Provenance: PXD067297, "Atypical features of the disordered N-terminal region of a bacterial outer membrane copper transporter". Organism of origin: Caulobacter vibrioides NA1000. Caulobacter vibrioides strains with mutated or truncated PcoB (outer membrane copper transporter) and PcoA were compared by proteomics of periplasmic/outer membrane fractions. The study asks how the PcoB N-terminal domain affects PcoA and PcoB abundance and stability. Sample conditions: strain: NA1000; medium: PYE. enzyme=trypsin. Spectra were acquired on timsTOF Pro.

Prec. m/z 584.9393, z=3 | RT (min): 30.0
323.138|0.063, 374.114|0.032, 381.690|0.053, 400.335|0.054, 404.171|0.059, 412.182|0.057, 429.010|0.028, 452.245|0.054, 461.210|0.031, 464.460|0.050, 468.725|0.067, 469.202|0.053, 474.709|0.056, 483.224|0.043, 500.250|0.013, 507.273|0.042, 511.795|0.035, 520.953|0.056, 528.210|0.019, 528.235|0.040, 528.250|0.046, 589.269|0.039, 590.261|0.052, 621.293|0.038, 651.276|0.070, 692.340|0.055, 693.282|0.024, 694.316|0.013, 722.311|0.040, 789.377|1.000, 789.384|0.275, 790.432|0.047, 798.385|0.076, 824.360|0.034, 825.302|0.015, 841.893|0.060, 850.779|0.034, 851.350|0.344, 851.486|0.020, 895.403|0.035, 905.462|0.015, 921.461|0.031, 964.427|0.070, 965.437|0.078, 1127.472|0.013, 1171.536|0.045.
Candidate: ASYRDEEIPADLMDK
Probability: 90%
Runners-up: none in contention
PTMs: none
Theoretical neutral mass: 1751.8036 Da
Precursor error: -4.3 ppm
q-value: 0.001
Source protein: Elongation factor G (fusA, B8H414)
Protein positions: 193-207
Taxon: Caulobacter vibrioides
Observed mass: 1751.796 Da
Peptide ends: one end was not made by the enzyme
Order not fixed by the main ion series: A1-E6, D11-K15
Peaks accounted for:
323.138|0.063 "unassigned", 374.114|0.032 "unassigned", 381.690|0.053 "unassigned", 400.335|0.054 "unassigned", 404.171|0.059 "unassigned", 412.182|0.057 "unassigned", 429.010|0.028 "unassigned", 452.245|0.054 "unassigned", 461.210|0.031 "b4-17", 464.460|0.050 "unassigned", 468.725|0.067 "unassigned", 469.202|0.053 "unassigned", 474.709|0.056 "unassigned", 483.224|0.043 "unassigned", 500.250|0.013 "unassigned", 507.273|0.042 "unassigned", 511.795|0.035 "unassigned", 520.953|0.056 "unassigned", 528.210|0.019 "unassigned", 528.235|0.040 "unassigned", 528.250|0.046 "internal-PADLM", 589.269|0.039 "unassigned", 590.261|0.052 "unassigned", 621.293|0.038 "y5", 651.276|0.070 "unassigned", 692.340|0.055 "y6", 693.282|0.024 "unassigned", 694.316|0.013 "a6", 722.311|0.040 "b6", 789.377|1.000 "y13-17^2+", 789.384|0.275 "y7", 790.432|0.047 "unassigned", 798.385|0.076 "unassigned", 824.360|0.034 "unassigned", 825.302|0.015 "unassigned", 841.893|0.060 "unassigned", 850.779|0.034 "unassigned", 851.350|0.344 "b7", 851.486|0.020 "unassigned", 895.403|0.035 "unassigned", 905.462|0.015 "unassigned", 921.461|0.031 "unassigned", 964.427|0.070 "b8", 965.437|0.078 "b8 isotope", 1127.472|0.013 "unassigned", 1171.536|0.045 "unassigned".